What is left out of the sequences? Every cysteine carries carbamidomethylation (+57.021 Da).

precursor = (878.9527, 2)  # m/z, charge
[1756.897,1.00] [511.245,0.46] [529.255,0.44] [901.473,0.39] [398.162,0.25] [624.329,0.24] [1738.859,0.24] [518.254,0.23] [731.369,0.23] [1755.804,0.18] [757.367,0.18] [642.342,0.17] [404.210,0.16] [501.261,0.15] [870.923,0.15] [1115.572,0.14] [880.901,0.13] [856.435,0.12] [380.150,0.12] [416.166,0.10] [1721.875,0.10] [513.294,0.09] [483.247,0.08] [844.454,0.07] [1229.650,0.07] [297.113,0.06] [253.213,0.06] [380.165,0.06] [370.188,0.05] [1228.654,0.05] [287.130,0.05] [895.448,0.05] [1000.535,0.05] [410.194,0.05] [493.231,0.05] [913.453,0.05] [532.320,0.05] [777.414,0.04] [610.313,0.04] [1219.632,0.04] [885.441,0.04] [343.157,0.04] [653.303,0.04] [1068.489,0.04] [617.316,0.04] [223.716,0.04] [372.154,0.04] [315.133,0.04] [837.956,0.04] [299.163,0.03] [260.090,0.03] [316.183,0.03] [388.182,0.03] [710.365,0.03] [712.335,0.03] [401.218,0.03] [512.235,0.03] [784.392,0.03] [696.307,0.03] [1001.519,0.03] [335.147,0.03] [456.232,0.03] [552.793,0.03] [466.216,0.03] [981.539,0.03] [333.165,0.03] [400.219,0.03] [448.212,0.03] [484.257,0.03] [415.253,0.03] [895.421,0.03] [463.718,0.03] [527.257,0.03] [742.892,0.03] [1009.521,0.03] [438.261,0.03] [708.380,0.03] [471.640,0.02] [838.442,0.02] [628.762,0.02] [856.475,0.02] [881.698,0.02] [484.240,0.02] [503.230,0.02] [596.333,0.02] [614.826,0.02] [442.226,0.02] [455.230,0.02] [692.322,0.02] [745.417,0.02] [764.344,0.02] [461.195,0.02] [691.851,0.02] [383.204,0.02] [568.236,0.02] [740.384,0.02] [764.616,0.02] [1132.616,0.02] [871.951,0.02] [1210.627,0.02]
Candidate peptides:
1. EGQTIIDVGINVNAEGK | confident, 99%
Molecular formula: C74H125N21O28
Calculated monoisotopic mass: 1755.9003 Da
Explained intensity: 62%
Neutral mass: 1755.891 Da
Annotated peaks:
y_4	404.210
y_5	518.254
y_6	617.316
y_7	731.369
y_8	844.454
y_9	901.473
y_10	1000.535
y_11	1115.572
y_12	1228.654
y_12^2	614.826
b_3	315.133
b_5	529.255
b_6	642.342
b_7	757.367
b_8	856.435
b_9	913.453
y_9-18^2	442.226
y_12-18	1210.627
y_15-17^2	777.414
b_3-18	297.113
b_4-18	398.162
b_5-18	511.245
b_5-17	512.235
b_6-18	624.329
b_8-18	838.442
b_9-18	895.448
b_10-17	1009.521
a_3	287.130
a_5	501.261
p	1756.897
internal GQTI	400.219
y_12 iso1	1229.650

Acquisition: Peptides were generated by digestion with trypsin.